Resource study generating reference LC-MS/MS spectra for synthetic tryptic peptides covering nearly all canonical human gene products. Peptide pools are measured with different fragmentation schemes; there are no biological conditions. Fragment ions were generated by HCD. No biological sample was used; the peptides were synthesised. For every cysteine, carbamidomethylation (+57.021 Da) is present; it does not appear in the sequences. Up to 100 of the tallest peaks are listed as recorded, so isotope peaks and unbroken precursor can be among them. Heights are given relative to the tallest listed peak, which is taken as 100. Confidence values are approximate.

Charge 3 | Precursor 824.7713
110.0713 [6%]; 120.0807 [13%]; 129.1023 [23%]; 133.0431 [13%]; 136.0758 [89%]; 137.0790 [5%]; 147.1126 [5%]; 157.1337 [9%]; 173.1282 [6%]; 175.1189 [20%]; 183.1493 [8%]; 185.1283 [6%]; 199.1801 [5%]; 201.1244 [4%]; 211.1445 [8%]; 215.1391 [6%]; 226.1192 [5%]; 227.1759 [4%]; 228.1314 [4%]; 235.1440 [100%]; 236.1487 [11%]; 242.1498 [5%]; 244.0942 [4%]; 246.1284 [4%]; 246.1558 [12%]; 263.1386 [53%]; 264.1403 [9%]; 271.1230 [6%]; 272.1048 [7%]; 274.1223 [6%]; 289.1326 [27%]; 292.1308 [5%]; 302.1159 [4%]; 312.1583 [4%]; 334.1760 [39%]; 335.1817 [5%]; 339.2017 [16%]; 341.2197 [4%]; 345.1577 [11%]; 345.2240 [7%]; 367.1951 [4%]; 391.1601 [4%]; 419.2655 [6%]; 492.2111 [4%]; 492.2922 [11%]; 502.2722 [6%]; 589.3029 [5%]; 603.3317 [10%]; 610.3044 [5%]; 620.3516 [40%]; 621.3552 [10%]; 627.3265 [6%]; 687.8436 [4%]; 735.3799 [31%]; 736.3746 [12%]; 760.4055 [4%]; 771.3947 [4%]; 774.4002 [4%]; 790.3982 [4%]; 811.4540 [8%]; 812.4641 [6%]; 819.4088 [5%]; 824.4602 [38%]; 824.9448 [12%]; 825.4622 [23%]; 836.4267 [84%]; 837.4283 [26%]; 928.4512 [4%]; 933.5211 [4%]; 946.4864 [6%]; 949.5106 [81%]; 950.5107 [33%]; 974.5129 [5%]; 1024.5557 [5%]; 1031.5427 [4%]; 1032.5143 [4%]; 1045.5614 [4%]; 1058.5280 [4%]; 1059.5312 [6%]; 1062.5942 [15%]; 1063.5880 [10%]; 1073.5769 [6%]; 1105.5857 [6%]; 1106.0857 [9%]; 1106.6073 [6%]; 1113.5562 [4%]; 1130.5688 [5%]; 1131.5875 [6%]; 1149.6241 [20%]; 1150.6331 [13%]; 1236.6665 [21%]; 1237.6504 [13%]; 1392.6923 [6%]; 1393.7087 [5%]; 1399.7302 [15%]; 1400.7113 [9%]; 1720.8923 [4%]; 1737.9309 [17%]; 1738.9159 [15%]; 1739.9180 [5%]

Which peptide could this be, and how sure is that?
YVAICKPLQYSSIITDQFVAR - secure

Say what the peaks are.
a2 = 235.1440; immonium Y = 136.0758; y7 = 836.4267; y8 = 949.5106; b2 = 263.1386; y5 = 620.3516; b3 = 334.1760; y8 iso1 = 950.5107; b6 = 735.3799; int CK = 289.1326; y7 iso1 = 837.4283; y10 = 1149.6241; y1 = 175.1189; b15 = 1737.9309; int PLQ = 339.2017; y9 = 1062.5942; y12 = 1399.7302; y10 iso1 = 1150.6331; immonium C(cam) = 133.0431; immonium F = 120.0807; y2 = 246.1558; int AIC = 345.1577; a2 iso1 = 236.1487; y4 = 492.2922; y5 iso1 = 621.3552; b2 iso1 = 264.1403; y19^2 iso1 = 1106.0857; int AI-CO = 157.1337; int PL = 211.1445; int PL-CO = 183.1493; y3 = 345.2240; b12-H2O = 1392.6923; int IT = 215.1391; int SI-CO = 173.1282; y19^2 = 1105.5857; int IC = 274.1223; b9 = 1073.5769; int AI = 185.1283; immonium Y iso1 = 137.0790; b3 iso1 = 335.1817; int QY = 292.1308; int II-CO = 199.1801; int LQ = 242.1498; int IC-CO = 246.1284; int TDQF = 492.2111; b15-NH3 = 1720.8923; int II = 227.1759; int DQF = 391.1601; y9-NH3 = 1045.5614; int SI = 201.1244; int DQ = 244.0942